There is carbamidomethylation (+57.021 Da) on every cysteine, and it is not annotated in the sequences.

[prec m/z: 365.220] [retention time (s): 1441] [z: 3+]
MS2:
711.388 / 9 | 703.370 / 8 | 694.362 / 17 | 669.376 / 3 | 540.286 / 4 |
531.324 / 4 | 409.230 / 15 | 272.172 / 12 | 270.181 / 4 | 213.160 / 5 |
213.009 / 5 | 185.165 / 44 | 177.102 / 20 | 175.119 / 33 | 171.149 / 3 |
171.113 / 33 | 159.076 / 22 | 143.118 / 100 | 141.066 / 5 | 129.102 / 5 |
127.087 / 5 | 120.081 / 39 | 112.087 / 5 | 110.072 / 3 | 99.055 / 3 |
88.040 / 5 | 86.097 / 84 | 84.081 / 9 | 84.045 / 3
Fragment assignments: 175.119 is y1 +R, 272.172 is y2 +P, 711.388 is y6, 171.113 is b2 +AV, 270.181 is b3 +V, 540.286 is y4-NH3, 694.362 is y6-NH3, 143.118 is a2, 185.165 is internal VL-CO, 213.160 is internal VL, 84.045 is imm. E-H2O, 86.097 is imm. L/I, 112.087 is imm. R-NH3
Sequences that fit:
1. AVVLGPERPR (prob. 0.98)
PTMs: none
Molecular formula: C48H84N16O13
Monoisotopic mass: 1092.6404 Da
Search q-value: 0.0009
Measured neutral mass: 1092.638 Da

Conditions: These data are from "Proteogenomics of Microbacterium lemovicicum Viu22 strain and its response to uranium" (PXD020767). Sample: Microbacterium sp. LEw-1055. Experimental condition: strain: Viu22. For digestion, trypsin was used. For these measurements the instrument was Q Exactive HF.